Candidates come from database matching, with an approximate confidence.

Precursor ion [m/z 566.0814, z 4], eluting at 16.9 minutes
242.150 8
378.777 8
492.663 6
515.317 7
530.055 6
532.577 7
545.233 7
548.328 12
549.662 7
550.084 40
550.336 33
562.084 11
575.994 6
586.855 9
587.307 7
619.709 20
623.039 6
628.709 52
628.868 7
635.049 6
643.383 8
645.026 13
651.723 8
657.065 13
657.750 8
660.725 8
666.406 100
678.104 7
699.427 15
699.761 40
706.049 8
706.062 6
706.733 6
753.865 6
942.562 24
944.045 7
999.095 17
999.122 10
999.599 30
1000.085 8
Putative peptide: AAKKTKKSLESINSRLQLVM[Oxidation]
Reliability: probable
Could also be: n/a
Modifications: oxidation on M20 | Calculated mass: 2260.2937 Da | Precursor mass error: +1.2 ppm | Matched intensity: 56% | Source protein: Large ribosomal subunit protein eL30 (Rpl30, P62889) | Species: Mus musculus | Observed mass: 2260.296 Da
Assignments: 242.150 (b5-NH3(2+)); 548.328 (b15(3+)); 550.084 (prec-CH4SO(4+)); 550.336 (prec-CH4SO(4+)+i); 586.855 (b11(2+)); 628.709 (b17(3+)); 666.406 (b18(3+)); 699.427 (b19(3+)); 942.562 (b17(2+)); 999.095 (b18(2+)); 999.599 (b18(2+)+i)

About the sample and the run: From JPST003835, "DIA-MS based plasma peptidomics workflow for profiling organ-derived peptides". The sample was obtained from Mus musculus. Experimental condition: material: liver; extract: endogenous peptide extract. Digestion enzyme: none used. Spectra were acquired on timsTOF HT.